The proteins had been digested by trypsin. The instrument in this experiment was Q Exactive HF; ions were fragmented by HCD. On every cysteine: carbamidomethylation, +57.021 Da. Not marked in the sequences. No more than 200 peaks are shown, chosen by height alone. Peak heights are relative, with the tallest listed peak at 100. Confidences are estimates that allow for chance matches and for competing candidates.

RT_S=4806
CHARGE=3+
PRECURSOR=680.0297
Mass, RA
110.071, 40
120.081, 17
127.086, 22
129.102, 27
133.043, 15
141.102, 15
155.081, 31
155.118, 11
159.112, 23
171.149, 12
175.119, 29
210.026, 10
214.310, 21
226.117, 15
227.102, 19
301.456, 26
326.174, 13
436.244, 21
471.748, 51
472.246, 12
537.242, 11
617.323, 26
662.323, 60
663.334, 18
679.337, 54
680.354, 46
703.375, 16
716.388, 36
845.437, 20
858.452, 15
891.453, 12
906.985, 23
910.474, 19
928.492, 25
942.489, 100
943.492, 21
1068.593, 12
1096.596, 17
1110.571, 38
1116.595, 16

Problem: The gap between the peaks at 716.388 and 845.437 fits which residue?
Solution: For a gap of 129.049, the match is glutamate (E), with residue mass 129.043.

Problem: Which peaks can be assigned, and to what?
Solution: y1 = 175.119 | y5 = 617.323 | y6 = 716.388 | y7 = 845.437 | y8 = 942.489 | y8++ = 471.748 | y10 = 1110.571 | y13++ = 703.375 | y16++ = 858.452 | y17++ = 906.985 | b2 = 155.081 | b3 = 226.117 | b10 = 928.492 | b12 = 1096.596 | b10-H2O = 910.474 | a2 = 127.086 | a12 = 1068.593 | internal-PE = 227.102 | y8++ 13C = 472.246 | y8 13C = 943.492

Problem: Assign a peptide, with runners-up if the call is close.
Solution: GPAPPRGPPTPAPEVEELAR
Confidence: firm

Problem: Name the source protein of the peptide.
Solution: Nestin (NES, I3LNY6), residues 283 to 302 (shared; other genes: 1).

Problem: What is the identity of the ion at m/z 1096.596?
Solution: m/z 1096.596 corresponds to b12, i.e. the first 12 residues (GPAPPRGPPTPA), charge 1+.

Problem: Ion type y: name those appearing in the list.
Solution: y1, y5, y6, y7, y8, y10, y13, y16 and y17.